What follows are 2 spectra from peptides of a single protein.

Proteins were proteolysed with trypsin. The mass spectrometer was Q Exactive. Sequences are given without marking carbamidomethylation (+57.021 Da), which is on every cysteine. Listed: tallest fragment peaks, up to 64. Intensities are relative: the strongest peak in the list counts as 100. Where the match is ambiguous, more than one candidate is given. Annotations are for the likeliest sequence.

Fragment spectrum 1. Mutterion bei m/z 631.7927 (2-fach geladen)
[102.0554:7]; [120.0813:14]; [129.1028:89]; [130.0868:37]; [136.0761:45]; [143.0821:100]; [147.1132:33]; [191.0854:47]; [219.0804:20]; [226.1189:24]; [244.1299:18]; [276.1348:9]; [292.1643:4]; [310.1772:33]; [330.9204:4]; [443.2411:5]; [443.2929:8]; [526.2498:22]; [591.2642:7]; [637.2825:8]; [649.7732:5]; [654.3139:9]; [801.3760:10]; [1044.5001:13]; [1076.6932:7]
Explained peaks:
imm. E	102.06
imm. F	120.08
y1-H2O	129.10
y1-NH3	130.09
imm. Y	136.08
y1	147.11
a2	191.09
b2	219.08
int. DK	244.13
int. FQ	276.13
y2-H2O	292.16
y2	310.18
y4	526.25
b5-H2O	591.26
y5-NH3	637.28
y5	654.31
y6	801.38
y8	1044.50
Peptide: SMDKFQSEYK 0.99

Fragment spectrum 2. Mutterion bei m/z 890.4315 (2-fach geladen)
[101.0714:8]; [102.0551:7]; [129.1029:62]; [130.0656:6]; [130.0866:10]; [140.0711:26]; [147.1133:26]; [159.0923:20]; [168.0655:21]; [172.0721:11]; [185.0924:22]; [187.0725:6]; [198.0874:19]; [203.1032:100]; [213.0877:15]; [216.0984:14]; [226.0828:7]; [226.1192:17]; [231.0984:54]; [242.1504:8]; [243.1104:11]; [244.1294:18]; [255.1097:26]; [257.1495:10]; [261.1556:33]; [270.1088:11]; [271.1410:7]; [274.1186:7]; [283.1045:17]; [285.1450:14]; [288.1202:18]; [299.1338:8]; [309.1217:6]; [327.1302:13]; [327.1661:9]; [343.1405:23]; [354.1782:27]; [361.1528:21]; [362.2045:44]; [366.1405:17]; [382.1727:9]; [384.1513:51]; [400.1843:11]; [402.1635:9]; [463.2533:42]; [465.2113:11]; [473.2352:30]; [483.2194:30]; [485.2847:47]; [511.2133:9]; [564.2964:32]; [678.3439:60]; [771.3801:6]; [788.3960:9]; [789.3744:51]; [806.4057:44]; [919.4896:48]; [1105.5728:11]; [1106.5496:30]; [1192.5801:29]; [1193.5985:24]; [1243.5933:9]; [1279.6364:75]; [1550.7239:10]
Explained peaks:
imm. Q	101.07
imm. E	102.06
y1-H2O	129.10
y1-NH3	130.09
y1	147.11
imm. W	159.09
int. GGG	172.07
int. EG	187.07
int. NT-H2O	198.09
a2	203.10
b2-H2O	213.09
int. NT	216.10
b2	231.10
int. IQ	242.15
int. QN	243.11
y2-NH3	244.13
y2	261.16
b3-H2O	270.11
int. GGGV	271.14
int. SW	274.12
b3	288.12
b4-H2O	327.13
int. SSW-H2O	343.14
int. SSW	361.15
y3	362.20
b5-H2O	384.15
b5	402.16
y4	463.25
b6-H2O	483.22
y5	564.30
y6	678.34
y7-H2O	788.40
y7-NH3	789.37
y7	806.41
y8	919.49
y9	1105.57
y11	1279.64
Peptide: TEGGGVSSWIQNTTTNK 0.99

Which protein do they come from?
Amino acid permease (ycaM, A0A0B7GTE5, Treponema phagedenis).

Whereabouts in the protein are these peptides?
TEGGGVSSWIQNTTTNK (67-83), SMDKFQSEYK (402-411).

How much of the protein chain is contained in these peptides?
6% of the protein: 27 of 477 residues.